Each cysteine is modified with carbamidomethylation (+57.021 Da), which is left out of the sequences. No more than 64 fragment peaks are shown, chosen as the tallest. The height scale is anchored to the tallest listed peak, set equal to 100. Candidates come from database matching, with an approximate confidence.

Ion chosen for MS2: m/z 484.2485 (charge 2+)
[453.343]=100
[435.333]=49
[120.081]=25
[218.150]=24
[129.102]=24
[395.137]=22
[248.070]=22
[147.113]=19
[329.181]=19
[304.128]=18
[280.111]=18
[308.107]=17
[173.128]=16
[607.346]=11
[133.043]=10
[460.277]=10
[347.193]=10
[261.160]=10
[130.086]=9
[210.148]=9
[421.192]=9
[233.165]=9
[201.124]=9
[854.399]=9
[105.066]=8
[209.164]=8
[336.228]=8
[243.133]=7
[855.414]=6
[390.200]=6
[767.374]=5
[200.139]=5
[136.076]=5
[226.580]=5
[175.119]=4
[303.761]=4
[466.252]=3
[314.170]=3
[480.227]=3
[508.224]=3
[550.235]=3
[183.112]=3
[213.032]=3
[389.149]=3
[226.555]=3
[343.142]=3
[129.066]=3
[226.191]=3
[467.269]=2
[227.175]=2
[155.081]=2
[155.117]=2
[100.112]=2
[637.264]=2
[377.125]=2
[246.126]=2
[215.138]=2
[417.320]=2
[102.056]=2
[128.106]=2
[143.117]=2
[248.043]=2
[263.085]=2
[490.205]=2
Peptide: ISCFLEAK - 99%
Molecular formula: C43H70N10O13S; Calculated mass: 966.4845 Da; Explained intensity: 43%; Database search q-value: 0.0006; Taxon: Drosophila melanogaster; Stretches of unproven order: none
Assignments: {"102.056": "Imm-E", "120.081": "Imm-F", "129.102": "y1-H2O", "130.086": "y1-NH3", "133.043": "Imm-C(cam)", "147.113": "y1", "173.128": "a2", "183.112": "b2-H2O", "200.139": "y2-H2O", "201.124": "b2", "218.150": "y2", "314.170": "int LEA", "329.181": "y3-H2O", "343.142": "b3-H2O", "347.193": "y3", "377.125": "int SCF-H2O", "390.200": "int FLE", "395.137": "int SCF", "421.192": "int CFL", "460.277": "y4", "480.227": "a4", "508.224": "b4", "550.235": "int CFLE", "607.346": "y5", "767.374": "y6", "854.399": "y7"}

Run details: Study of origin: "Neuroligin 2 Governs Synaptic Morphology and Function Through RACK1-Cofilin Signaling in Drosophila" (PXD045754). The material is from Drosophila melanogaster. Pull-down of protein complexes from Drosophila adult head lysates with GFP-Trap agarose or GST antibody plus Protein A/G agarose; trypsin digestion; LC-MS/MS on Q Exactive; searched against UniProt Drosophila proteins. Sample conditions: extract: affinity pull-down. Digestion protease: trypsin. The instrument in this experiment was Q Exactive; ions were fragmented by HCD.